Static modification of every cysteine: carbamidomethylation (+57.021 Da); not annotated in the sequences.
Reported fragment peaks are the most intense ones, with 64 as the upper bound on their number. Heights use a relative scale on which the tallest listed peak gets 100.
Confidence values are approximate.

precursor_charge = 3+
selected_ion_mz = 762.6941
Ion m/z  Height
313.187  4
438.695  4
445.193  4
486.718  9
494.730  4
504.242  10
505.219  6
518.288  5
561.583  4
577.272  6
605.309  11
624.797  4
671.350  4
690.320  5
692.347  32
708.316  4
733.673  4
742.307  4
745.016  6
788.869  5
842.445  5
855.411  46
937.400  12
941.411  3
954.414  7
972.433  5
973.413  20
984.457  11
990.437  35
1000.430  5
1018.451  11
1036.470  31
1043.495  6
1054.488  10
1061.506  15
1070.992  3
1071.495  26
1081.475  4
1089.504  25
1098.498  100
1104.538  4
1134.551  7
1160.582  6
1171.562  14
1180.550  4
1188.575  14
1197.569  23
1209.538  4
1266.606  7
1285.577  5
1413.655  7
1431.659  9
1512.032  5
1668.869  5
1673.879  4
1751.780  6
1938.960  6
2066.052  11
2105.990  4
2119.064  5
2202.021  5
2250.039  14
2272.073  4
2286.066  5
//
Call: QVK[+162.0528]DNENVVNEYSSELEK [0.45]
Observed mass: 2285.060 Da
Peaks accounted for: 313.187 int. NVV | 438.695 b6++ | 486.718 b7-H2O++ | 518.288 b3 | 605.309 y5 | 692.347 y6 | 788.869 b12-H2O++ | 855.411 y7 | 972.433 b7-H2O | 973.413 b7-NH3 | 984.457 y8 | 990.437 b7 | 1061.506 a8 | 1070.992 y17-NH3++ | 1071.495 b8-H2O | 1081.475 y9-NH3 | 1089.504 b8 | 1098.498 y9 | 1160.582 a9 | 1171.562 b9-NH3 | 1180.550 y10-NH3 | 1188.575 b9 | 1197.569 y10 | 1285.577 b10-NH3 | 1413.655 b11-H2O | 1431.659 b11 | 1751.780 b14-NH3 | 2286.066 prec

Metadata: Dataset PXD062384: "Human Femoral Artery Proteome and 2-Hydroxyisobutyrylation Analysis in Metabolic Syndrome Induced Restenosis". Derived from Homo sapiens. Proteins were subjected to digestion with trypsin. MS/MS acquired on timsTOF Pro. Where isotope peaks gave a fragment's charge, it was converted to its singly charged m/z.